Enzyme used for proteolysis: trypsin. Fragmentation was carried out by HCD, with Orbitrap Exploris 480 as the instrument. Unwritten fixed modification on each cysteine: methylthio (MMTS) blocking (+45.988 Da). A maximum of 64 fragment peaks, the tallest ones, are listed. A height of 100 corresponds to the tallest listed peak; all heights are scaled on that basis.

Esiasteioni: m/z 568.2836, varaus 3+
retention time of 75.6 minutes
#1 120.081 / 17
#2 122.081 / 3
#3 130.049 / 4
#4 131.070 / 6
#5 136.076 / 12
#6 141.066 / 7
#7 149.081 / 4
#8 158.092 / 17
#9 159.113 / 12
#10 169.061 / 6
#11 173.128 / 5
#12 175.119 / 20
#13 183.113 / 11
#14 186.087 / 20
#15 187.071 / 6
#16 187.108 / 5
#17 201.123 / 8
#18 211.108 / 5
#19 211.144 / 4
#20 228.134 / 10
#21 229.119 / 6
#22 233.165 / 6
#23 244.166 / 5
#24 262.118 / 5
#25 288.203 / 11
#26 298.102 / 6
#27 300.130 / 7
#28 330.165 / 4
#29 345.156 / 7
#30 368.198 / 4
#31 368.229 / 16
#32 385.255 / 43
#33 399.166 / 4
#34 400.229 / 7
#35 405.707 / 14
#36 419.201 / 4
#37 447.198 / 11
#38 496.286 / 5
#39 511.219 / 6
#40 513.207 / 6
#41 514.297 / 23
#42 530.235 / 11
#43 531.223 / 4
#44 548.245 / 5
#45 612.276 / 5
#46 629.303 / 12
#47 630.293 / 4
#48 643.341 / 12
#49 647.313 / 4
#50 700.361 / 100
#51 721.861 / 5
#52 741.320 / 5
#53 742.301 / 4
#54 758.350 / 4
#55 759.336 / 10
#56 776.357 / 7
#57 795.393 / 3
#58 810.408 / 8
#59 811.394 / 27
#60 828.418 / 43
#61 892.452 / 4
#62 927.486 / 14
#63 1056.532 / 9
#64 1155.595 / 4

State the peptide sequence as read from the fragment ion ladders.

For precursor m/z 568.2836 and charge 3+: neutral mass 1701.829 Da.

For the y series, read from the C-terminus and start from water plus a proton (19.018):
y1 175.119: +156.101 = R
y2 288.203: +113.084 = L/I
y3 385.255: +97.052 = P
y4 514.297: +129.042 = E
y5 643.341: +129.044 = E
y6 700.361: +57.020 = G
y7 828.418: +128.057 = Q
y8 927.486: +99.068 = V
y9 1056.532: +129.046 = E
y10 1155.595: +99.063 = V
What is left from the last y ion to MH+: 547.24 = a stretch that the mass alone does not identify

b ladder (N-terminus first), start = proton (1.007):
b2 186.087: +185.080 = perhaps A + N, or G + Q (order unknown)
b3 300.130: +114.043 = N
b4 447.198: +147.068 = F
b5 548.245: +101.047 = T
b6 647.313: +99.068 = V
b7 776.357: +129.044 = E

So far the sequence reads {185.080}NFTVEVQGEEPLR, with masses in place of the unread parts. Leu and Ile weigh the same, so both are written L.

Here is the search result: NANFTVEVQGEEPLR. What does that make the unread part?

NA weighs 185.080, for the gap of 185.080.
The whole peptide comes to 1701.832 Da, against 1701.829 measured.

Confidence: 99%
Fragment ions:
y6 700.361
y3 385.255
y7 828.418
y7-NH3 811.394
y4 514.297
b2 186.087
y1 175.119
a2 158.092
imm F 120.081
y3-NH3 368.229
y8 927.486
y7-H2O^2+ 405.707
y5 643.341
b6-H2O 629.303
y2 288.203
TV-H2O internal 183.113
b5-H2O 530.235
b4 447.198
b7-NH3 759.336
VQ internal 228.134
y9 1056.532
TV internal 201.123
y7-H2O 810.408
b7 776.357
b3 300.130
GE internal 187.071
VE internal 229.119
b2-NH3 169.061
VE-H2O internal 211.108
y4-H2O 496.286
TV-CO internal 173.128
b5 548.245
NF internal 262.118
b5-NH3 531.223
PL internal 211.144
b6 647.313
b6-NH3 630.293
TVE internal 330.165
b7-H2O 758.350
y10 1155.595
a4 419.201